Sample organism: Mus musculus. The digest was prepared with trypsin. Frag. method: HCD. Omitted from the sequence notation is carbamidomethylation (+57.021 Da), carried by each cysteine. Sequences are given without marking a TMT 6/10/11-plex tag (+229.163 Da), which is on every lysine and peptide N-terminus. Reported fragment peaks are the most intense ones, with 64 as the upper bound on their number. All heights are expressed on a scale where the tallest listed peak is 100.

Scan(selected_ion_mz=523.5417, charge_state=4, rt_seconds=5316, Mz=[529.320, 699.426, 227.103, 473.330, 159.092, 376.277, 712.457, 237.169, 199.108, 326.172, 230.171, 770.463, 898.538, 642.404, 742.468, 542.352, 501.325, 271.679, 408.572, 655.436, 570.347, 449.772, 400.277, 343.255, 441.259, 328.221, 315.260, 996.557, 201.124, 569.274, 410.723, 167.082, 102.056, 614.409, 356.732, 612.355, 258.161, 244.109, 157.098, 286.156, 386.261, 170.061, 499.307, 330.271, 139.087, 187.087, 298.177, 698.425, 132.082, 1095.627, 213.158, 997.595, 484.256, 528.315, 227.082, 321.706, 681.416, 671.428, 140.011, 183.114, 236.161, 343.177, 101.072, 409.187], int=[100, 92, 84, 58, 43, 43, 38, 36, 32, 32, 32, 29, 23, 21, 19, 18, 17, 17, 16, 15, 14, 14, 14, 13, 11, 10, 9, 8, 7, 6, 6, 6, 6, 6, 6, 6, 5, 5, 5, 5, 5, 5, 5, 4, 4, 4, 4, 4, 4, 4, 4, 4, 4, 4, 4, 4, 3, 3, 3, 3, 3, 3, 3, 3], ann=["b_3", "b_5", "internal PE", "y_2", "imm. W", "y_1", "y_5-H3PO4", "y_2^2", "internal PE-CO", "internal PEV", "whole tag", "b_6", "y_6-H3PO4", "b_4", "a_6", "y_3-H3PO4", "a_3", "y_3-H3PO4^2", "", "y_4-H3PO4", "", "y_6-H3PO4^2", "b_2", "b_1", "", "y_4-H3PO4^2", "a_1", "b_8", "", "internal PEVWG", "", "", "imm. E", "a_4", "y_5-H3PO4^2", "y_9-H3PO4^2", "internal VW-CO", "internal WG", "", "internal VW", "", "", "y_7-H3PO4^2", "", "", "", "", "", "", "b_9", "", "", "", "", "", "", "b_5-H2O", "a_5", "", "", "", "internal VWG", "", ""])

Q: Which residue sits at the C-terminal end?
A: K, lysine.

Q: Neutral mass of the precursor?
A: Mass (neutral) 2090.138 Da, computed as (m/z − 1.00728) × 4.

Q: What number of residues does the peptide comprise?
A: Length: 15 residues.

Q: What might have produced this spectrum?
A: IGELGAPEVWGLS(+79.97)PK
How sure: 99%

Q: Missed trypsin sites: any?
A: Missed sites: 0.

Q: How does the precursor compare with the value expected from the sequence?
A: The deviation from the calculated m/z of 523.5377 is +7.5 ppm.

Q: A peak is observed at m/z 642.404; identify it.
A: m/z 642.404, ion b_4, the first 4 residues (IGEL), charge 1+.

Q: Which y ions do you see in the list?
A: y1 and y2.